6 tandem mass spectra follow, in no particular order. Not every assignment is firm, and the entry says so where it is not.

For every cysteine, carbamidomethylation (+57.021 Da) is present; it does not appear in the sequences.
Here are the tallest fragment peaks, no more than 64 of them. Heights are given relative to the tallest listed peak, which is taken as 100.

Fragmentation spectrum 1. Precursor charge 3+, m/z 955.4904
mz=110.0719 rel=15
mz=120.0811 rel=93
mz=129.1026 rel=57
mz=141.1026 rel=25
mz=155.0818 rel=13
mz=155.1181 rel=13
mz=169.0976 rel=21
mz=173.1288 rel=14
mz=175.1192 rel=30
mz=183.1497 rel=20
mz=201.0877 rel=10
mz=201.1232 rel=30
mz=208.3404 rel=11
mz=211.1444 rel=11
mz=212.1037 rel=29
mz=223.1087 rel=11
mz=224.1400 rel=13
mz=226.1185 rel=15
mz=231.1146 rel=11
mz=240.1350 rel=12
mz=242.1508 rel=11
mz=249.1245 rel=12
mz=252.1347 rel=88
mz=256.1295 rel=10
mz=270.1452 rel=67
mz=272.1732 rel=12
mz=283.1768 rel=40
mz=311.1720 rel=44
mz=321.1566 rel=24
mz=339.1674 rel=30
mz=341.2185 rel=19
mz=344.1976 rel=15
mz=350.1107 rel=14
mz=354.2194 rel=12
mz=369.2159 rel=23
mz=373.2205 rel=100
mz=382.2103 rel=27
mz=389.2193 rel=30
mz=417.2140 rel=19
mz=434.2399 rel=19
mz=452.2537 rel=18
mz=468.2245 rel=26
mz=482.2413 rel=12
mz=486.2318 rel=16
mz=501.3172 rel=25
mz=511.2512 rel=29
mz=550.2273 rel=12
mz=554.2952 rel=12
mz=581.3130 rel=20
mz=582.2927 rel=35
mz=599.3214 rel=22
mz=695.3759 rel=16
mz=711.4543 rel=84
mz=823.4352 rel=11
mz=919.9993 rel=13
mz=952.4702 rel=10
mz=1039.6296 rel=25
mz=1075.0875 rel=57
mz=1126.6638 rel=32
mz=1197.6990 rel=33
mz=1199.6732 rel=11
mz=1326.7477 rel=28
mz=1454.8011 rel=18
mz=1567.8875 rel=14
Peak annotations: -
Peptide call: none found

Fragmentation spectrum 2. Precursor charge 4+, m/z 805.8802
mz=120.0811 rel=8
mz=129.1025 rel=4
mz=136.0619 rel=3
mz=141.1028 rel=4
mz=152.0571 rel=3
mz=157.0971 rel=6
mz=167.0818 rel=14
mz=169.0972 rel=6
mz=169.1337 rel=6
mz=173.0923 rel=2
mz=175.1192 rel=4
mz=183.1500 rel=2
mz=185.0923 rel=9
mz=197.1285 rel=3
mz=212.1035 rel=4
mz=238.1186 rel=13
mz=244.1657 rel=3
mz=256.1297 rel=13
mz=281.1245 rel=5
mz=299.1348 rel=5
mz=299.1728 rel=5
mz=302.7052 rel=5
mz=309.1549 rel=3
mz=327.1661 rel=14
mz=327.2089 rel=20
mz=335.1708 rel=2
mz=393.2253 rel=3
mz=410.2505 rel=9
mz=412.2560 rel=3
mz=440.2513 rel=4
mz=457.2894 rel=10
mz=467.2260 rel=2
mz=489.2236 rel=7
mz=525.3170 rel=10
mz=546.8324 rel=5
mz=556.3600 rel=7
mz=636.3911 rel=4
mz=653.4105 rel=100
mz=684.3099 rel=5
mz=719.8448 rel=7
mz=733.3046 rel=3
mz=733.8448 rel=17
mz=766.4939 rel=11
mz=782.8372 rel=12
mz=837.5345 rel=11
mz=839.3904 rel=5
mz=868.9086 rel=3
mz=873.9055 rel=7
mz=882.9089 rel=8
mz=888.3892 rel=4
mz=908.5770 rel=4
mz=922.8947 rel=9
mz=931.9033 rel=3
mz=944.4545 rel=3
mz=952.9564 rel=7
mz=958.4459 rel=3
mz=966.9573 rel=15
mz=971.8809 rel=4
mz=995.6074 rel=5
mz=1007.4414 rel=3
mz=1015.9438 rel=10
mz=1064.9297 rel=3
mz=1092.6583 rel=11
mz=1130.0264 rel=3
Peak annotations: -
Peptide call: no reliable match

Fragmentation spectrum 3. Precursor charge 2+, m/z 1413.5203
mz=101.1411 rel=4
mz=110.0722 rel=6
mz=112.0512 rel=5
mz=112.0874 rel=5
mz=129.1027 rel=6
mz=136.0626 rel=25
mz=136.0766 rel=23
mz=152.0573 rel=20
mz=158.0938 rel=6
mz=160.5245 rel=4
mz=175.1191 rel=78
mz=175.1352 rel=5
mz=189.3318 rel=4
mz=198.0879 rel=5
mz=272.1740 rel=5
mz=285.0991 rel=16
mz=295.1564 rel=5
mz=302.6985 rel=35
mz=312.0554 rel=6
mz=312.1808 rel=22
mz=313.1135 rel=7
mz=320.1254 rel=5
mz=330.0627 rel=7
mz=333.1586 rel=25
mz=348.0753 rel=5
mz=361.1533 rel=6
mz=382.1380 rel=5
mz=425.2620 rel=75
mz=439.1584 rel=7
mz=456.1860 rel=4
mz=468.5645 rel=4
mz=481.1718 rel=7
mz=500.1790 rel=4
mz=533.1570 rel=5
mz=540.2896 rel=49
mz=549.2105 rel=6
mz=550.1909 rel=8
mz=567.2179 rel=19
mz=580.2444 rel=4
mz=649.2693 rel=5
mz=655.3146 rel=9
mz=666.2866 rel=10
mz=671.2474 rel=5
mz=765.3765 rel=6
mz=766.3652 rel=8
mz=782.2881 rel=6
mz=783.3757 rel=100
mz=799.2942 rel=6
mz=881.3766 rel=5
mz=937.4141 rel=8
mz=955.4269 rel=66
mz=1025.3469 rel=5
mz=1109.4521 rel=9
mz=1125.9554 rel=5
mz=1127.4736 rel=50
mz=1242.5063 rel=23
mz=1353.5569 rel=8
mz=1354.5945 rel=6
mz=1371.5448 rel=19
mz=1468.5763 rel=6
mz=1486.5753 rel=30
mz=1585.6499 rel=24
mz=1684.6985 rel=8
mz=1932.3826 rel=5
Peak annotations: -
Peptide call: no confident match

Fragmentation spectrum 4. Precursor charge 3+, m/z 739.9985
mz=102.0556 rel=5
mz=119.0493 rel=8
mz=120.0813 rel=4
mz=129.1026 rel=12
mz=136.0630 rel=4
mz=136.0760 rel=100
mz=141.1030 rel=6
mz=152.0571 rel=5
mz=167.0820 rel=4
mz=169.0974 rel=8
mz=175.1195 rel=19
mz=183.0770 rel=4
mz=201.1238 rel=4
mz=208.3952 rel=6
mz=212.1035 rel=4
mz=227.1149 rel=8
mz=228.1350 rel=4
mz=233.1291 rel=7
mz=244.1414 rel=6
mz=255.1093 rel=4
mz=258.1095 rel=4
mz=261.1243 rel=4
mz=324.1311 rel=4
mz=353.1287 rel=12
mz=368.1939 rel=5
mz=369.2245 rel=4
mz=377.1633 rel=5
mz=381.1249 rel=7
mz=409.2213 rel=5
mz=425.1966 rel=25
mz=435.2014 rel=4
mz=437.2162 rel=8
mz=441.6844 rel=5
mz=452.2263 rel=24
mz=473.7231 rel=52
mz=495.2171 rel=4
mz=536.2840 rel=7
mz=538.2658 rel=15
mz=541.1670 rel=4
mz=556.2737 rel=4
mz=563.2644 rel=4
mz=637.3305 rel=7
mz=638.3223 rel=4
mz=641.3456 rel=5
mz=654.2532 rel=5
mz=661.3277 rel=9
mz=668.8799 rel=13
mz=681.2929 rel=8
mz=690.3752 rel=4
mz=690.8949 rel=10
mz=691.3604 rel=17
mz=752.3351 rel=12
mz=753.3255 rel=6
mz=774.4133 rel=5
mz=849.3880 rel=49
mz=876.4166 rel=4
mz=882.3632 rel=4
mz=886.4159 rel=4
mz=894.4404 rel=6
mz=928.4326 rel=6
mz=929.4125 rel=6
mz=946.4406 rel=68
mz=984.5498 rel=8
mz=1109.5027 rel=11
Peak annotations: y1 at 175.1195 | y3 at 452.2263 | y5 at 681.2929 | y6 at 752.3351 | y7 at 849.3880 | y7++ at 425.1966 | y8 at 946.4406 | y8++ at 473.7231 | b5 at 541.1670 | b6 at 654.2532 | b7 at 753.3255 | b8 at 882.3632 | y3-NH3 at 435.2014 | y8-H2O at 928.4326 | y8-NH3 at 929.4125 | b3-H3PO4 at 258.1095 | b6-H3PO4 at 556.2737 | precursor++ at 1109.5027 | internal PA-CO at 141.1030 | internal PA at 169.0974 | internal NI at 228.1350 | internal YP-CO at 233.1291 | internal YP at 261.1243 | internal PPAND at 495.2171 | E immonium at 102.0556 | Y immonium at 136.0760
Peptide call: TS(ph)SANIVEAGVYPPANDNYR (confidence 0.45); else TSS(ph)ANIVEAGVYPPANDNYR (confidence 0.35); else T(ph)SSANIVEAGVYPPANDNYR (confidence 0.15)
The fragments leave the site open.

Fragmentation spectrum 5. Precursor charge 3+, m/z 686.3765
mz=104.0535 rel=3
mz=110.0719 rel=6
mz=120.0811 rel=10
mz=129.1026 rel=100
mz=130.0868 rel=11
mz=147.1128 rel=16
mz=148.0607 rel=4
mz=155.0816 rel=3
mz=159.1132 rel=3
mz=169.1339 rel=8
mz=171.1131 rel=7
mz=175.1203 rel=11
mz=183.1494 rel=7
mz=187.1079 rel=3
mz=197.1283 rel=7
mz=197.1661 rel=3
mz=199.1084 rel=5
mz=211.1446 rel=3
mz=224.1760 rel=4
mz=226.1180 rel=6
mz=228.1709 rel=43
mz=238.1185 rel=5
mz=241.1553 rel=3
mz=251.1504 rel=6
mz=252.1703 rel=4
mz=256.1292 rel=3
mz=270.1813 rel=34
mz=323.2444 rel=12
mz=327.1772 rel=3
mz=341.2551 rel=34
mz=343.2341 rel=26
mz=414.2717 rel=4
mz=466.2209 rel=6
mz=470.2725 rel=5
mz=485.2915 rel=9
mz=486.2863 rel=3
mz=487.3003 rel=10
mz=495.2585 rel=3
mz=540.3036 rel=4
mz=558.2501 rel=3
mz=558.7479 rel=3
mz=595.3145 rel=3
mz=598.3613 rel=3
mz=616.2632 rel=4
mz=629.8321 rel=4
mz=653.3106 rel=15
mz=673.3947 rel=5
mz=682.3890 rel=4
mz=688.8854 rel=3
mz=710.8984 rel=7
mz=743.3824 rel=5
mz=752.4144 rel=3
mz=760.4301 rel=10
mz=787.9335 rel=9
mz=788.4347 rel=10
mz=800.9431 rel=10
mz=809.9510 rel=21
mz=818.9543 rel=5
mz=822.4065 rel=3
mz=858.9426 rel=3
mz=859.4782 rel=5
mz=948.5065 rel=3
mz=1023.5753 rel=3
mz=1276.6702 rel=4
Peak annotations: -
Peptide call: no confident match

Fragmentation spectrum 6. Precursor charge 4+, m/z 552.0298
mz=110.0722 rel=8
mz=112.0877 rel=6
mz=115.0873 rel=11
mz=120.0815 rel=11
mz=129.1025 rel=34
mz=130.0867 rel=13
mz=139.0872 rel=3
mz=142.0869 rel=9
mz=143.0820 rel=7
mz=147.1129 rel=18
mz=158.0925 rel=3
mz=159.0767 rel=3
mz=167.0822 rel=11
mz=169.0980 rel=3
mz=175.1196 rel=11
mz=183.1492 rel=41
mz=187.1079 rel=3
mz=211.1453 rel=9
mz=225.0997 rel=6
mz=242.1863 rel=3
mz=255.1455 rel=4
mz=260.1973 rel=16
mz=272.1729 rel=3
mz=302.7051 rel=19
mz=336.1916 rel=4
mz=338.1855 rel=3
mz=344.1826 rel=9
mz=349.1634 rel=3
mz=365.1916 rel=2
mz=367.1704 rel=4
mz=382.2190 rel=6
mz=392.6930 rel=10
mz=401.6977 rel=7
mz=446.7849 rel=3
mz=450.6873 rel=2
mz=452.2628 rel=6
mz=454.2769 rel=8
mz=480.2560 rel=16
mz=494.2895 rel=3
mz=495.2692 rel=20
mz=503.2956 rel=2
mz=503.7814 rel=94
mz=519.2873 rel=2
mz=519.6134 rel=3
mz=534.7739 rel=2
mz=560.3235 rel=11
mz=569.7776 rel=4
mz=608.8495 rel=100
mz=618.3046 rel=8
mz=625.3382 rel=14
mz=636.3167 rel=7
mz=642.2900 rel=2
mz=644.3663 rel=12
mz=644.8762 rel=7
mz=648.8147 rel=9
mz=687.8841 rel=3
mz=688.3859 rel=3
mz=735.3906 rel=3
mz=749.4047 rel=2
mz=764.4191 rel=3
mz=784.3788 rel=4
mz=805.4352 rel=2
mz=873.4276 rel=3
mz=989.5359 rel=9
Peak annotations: y1 at 175.1196 | y2 at 272.1729 | y5 at 625.3382 | y8++ at 503.7814 | y8+++ at 336.1916 | y9++ at 560.3235 | y10++ at 608.8495 | y11++ at 644.3663 | y12++ at 687.8841 | b2 at 143.0820 | b4 at 367.1704 | b5 at 480.2560 | b13++ at 648.8147 | y1-NH3 at 158.0925 | y2-NH3 at 255.1455 | y3-H2O at 382.2190 | y6-NH3 at 764.4191 | y8-NH3 at 989.5359 | y8-NH3++ at 495.2692 | b4-H2O at 349.1634 | b7-H3PO4 at 636.3167 | b9-H2O++ at 450.6873 | a2 at 115.0873 | a5 at 452.2628 | internal AS at 159.0767 | internal AP at 169.0980 | internal PL-CO at 183.1492 | internal PL at 211.1453 | internal SH at 225.0997 | internal SHL at 338.1855 | internal PQRPQQ at 735.3906 | H immonium at 110.0722 | R-NH3 immonium at 112.0877 | y11++ 13C at 644.8762 | y12++ 13C at 688.3859
Peptide call: AASHLSS(ph)PSAPLPQRPQQPR (confidence 0.70); else AASHLS(ph)SPSAPLPQRPQQPR (confidence 0.25)
The fragments leave the site open.

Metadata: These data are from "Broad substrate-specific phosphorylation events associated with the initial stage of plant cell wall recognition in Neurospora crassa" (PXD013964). Sample organism: Neurospora crassa. Measurements were performed with Q Exactive as the instrument.